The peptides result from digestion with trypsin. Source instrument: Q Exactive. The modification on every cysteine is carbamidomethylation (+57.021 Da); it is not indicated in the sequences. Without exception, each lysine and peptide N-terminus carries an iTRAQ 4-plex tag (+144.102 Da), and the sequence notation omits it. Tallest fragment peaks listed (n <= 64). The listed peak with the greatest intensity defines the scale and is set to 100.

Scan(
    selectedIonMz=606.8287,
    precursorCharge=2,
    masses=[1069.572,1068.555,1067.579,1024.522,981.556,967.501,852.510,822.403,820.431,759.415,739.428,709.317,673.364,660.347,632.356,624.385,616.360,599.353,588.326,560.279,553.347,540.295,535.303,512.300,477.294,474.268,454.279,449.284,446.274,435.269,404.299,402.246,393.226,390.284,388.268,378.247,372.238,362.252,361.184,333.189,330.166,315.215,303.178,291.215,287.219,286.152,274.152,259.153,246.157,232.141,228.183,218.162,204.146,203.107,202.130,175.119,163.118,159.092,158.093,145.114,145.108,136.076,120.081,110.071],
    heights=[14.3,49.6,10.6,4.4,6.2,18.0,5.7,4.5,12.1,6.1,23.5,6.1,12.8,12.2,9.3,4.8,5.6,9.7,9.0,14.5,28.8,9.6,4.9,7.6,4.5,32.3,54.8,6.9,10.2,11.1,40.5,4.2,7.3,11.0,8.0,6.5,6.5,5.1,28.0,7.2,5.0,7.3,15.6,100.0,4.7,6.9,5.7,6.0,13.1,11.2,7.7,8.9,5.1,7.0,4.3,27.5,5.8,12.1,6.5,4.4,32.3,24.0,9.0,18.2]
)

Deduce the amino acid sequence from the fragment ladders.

Charge 2+ and m/z 606.8287 put the neutral mass of the precursor at 1211.643 Da.

For the y series, read from the C-terminus and start from water plus a proton (19.018):
y1 175.119: +156.101 = R
y2 303.178: +128.059 = Q
y? 560.279: +257.101 = a gap, perhaps A + W, or C(+57.02) + P, or E + Q
y? 673.364: +113.085 = L/I
y? 820.431: +147.067 = F
y? 967.501: +147.070 = F
The whole peptide (MH+) lies 245.15 above the last y ion, matching T with the terminal +144.10

b-ion series, N-terminus onward, starting at 1.007 (a proton):
b1 246.157: +245.150 = T with the terminal +144.10
b2 393.226: +147.069 = F
b3 540.295: +147.069 = F

Sequence with mass gaps: TFFL{257.101}QR. I and L are not distinguished.

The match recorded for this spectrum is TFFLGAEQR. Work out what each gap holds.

GAE weighs 257.101, for the gap of 257.101.
The whole peptide comes to 1211.642 Da, against 1211.643 measured.

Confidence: 0.99
Marked peaks: 145.108 is tag ion | 175.119 is y1 | 967.501 is y8 | 303.178 is y2 | 560.279 is y5 | 246.157 is b1 | 673.364 is y6 | 820.431 is y7 | 540.295 is b3 | 120.081 is imm(F) | 218.162 is a1 | 512.300 is a3 | 393.226 is b2 | 286.152 is y2-NH3 | 158.093 is y1-NH3